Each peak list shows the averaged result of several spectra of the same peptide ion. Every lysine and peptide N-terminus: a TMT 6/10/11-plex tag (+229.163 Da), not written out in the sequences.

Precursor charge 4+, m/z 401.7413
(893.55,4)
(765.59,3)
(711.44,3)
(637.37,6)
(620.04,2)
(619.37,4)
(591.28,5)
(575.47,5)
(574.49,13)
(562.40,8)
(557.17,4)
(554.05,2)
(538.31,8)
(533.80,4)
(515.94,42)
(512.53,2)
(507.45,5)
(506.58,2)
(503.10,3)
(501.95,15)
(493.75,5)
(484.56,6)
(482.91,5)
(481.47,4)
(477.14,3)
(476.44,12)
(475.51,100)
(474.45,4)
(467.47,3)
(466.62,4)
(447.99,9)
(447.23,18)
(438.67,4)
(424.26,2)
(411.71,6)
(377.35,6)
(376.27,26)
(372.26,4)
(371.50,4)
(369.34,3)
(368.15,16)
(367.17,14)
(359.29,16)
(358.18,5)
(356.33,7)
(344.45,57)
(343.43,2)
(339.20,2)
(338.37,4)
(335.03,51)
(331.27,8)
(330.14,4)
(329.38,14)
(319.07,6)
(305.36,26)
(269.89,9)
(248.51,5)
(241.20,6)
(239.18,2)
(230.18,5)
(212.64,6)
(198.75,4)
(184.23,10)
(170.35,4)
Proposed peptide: HGGGVQQHVVK, 99%
Modifications: only the fixed ones
Chemical formula: C65[13C]8H120N20[15N]2O18
Theoretical neutral mass: 1602.9360 Da
Cleavages seen: 9 of 10
Fragment annotation: y1 376.27 | y2 475.51 | y3 574.49 | y4 711.44 | y7²⁺ 533.80 | y8²⁺ 562.40 | b1 367.17 | b1²⁺ 184.23 | b2 424.26 | b4 538.31 | b4²⁺ 269.89 | b5 637.37 | b7 893.55 | b7²⁺ 447.23 | b8²⁺ 515.94 | b8³⁺ 344.45 | y1-NH3 359.29 | y1+i 377.35 | y2+i 476.44 | y3+i 575.47

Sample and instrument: The sample was obtained from Zea mays. The fragments were produced by CID. Fragment tolerance: 0.5 m/z.